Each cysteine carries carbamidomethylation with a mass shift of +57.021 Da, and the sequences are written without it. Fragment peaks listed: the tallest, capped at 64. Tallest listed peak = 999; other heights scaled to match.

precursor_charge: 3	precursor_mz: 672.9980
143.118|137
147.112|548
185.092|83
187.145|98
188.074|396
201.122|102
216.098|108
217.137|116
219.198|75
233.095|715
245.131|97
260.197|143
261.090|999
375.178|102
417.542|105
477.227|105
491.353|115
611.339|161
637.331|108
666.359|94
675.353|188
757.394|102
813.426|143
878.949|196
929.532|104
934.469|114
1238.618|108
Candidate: MEMLYEGPHDDALALAIK
Reliability: probable, 90%
Other candidates: -
Monoisotopic mass: 2015.9696 Da
Error: +1.3 ppm
Matched intensity: 64%
Backbone bonds with an ion: 6 of 17
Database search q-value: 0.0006
From protein: Tr-type G domain-containing protein (TRIADDRAFT_37398, B3RSP1)
Residues: 339-356
Ion assignments: {"147.112": "y1", "260.197": "y2", "929.532": "y9", "675.353": "y13++", "813.426": "y15++", "878.949": "y16++", "261.090": "b2", "666.359": "y13-H2O++", "934.469": "y17-H2O++", "233.095": "a2", "217.137": "int ML-CO", "245.131": "int ML"}

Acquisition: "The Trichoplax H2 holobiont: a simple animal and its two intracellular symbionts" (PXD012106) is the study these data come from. Organism(s): Trichoplax sp. H2. Experimental condition: material: whole animals. Proteolytic enzyme: trypsin. Acquisition: HCD on Q Exactive.